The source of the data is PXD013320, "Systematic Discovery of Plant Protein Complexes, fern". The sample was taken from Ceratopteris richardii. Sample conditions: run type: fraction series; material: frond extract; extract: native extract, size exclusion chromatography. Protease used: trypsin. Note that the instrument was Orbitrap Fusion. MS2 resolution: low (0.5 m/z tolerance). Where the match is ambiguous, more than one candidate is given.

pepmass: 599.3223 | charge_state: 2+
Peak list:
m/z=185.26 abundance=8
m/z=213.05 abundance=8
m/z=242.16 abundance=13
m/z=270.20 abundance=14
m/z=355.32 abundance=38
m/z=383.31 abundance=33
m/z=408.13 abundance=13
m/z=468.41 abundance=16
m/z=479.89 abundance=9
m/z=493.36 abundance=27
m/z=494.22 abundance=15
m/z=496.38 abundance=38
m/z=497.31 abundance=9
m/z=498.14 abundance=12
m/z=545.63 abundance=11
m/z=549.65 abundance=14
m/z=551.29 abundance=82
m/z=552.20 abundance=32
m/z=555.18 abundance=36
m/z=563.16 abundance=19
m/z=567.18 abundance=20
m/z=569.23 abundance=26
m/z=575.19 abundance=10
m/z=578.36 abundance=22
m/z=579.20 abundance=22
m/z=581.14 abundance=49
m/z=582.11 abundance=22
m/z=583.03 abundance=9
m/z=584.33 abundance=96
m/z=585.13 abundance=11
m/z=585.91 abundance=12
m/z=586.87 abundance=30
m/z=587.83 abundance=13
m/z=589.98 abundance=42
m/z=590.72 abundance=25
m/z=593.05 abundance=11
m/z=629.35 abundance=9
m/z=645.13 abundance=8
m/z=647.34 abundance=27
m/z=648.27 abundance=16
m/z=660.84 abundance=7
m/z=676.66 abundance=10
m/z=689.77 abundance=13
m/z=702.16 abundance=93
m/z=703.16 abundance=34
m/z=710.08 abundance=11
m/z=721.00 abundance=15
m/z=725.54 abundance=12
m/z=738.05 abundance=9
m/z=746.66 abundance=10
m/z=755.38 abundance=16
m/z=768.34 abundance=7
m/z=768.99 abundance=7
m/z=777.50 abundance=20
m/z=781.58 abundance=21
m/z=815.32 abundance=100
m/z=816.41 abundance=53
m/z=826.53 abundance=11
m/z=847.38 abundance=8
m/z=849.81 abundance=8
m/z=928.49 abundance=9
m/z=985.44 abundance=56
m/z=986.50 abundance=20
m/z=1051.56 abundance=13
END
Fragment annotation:
- 498.14: y4+
- 645.13: y5+ +M[+15.9949]
- 702.16: y6+ +G
- 815.32: y7+ +L
- 408.13: y7++
- 928.49: y8+ +I
- 985.44: y9+ +G
- 493.36: y9++
- 213.05: b2+ +VL
- 270.20: b3+ +G
- 383.31: b4+ +I
- 496.38: b5+ +L
- 847.38: b8+ +GM[+15.9949]M[+15.9949]
- 1051.56: b10+ +GF
- 185.26: a2+
- 242.16: a3+
- 355.32: a4+
- 589.98: parent-H2O++
- 497.31: b5+ isotope
- 703.16: y6+ isotope
- 816.41: y7+ isotope
- 986.50: y9+ isotope
Suggested sequence: VLGILGM[+15.9949]M[+15.9949]GFK - high, 99%
PTMs: oxidation on M7 and oxidation on M8 | Error: +0.3 ppm | Backbone bonds with an ion: 8 of 10 | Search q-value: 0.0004 | Protein: Heterokaryon incompatibility domain-containing protein (KP509_17G057800, A0A8T2SX82) | Residues: 319-329 | Observed mass: 1196.630 Da